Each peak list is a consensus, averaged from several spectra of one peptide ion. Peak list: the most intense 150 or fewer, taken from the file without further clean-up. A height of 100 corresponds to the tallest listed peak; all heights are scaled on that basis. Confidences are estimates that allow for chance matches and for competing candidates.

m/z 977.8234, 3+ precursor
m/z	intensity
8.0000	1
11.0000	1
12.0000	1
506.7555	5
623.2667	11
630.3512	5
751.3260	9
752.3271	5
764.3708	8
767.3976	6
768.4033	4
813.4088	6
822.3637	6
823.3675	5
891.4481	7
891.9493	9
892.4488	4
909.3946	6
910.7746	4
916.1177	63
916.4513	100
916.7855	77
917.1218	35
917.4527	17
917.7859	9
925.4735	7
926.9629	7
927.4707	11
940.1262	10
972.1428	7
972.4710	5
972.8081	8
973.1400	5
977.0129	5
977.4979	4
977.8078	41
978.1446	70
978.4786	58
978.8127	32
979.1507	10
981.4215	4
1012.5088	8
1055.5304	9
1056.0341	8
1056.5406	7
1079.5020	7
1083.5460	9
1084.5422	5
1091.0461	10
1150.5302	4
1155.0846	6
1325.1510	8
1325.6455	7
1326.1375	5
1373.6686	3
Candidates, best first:
* GGAPPDQQASAVAGVVGTDVAASGTHGAVEVR (very likely)
Intensity explained: 91%; Cleavages seen: 14 of 31; Order not fixed by the main ion series: G1-A3, P5-Q7, A11-V12, G14-V15, V16-A21, G24-T25, G27-R32
Annotation: 506.7555 = y10^2, 623.2667 = b7, 630.3512 = y6, 751.3260 = b8, 752.3271 = b8 iso1, 767.3976 = y7, 768.4033 = y7 iso1, 813.4088 = y17^2, 822.3637 = b9, 823.3675 = b9 iso1, 891.4481 = y19^2, 891.9493 = y19^2 iso1, 892.4488 = y19^2 iso2, 909.3946 = b10, 916.1177 = y29^3, 916.4513 = y29^3 iso1, 916.7855 = y29^3 iso2, 917.1218 = y29^3 iso3, 925.4735 = y9, 926.9629 = y20^2, 927.4707 = y20^2 iso1, 972.1428 = precursor-17^3, 972.4710 = precursor-17^3 iso1, 972.8081 = precursor-17^3 iso2, 973.1400 = precursor-17^3 iso3, 977.8078 = precursor^3, 978.1446 = precursor^3 iso1, 978.4786 = precursor^3 iso2, 978.8127 = precursor^3 iso3, 1012.5088 = y10, 1055.5304 = y23^2, 1056.0341 = y23^2 iso1, 1056.5406 = y23^2 iso2, 1079.5020 = b12, 1083.5460 = y11, 1084.5422 = y11 iso1, 1091.0461 = y24^2, 1150.5302 = b13, 1155.0846 = y25^2, 1325.1510 = y28^2, 1325.6455 = y28^2 iso1, 1326.1375 = y28^2 iso2, 1373.6686 = y29^2

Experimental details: The sample originates from Zea mays. Which fragmentation method? CID.